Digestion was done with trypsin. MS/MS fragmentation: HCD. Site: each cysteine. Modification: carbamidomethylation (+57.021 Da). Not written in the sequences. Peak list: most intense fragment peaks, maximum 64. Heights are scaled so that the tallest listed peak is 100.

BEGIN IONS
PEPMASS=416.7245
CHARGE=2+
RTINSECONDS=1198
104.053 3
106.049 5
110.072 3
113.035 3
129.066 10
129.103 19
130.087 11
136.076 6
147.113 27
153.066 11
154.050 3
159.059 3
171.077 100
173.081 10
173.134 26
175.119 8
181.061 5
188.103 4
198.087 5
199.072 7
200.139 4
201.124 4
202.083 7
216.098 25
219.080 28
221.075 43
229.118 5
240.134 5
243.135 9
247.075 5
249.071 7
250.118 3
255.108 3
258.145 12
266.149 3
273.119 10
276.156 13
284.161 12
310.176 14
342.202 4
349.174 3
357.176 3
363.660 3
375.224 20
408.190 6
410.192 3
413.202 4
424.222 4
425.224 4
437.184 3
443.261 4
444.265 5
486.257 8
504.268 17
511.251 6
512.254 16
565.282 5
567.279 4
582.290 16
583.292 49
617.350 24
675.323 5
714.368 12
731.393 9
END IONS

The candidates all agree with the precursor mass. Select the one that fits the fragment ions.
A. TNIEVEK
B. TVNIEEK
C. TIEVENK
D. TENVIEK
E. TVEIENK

A, i.e. TNIEVEK. Matches among the b and y ions: 7 for A, 4 for B, 2 for C, 3 for D and 3 for E.

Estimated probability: 0.99
Annotated peaks:
  147.113 y1
  276.156 y2
  375.224 y3
  504.268 y4
  617.350 y5
  731.393 y6
  216.098 b2
  129.103 y1-18
  130.087 y1-17
  258.145 y2-18
  486.257 y4-18
  714.368 y6-17
  198.087 b2-18
  199.072 b2-17
  188.103 a2
  342.202 int(IEV)
  357.176 int(NIE)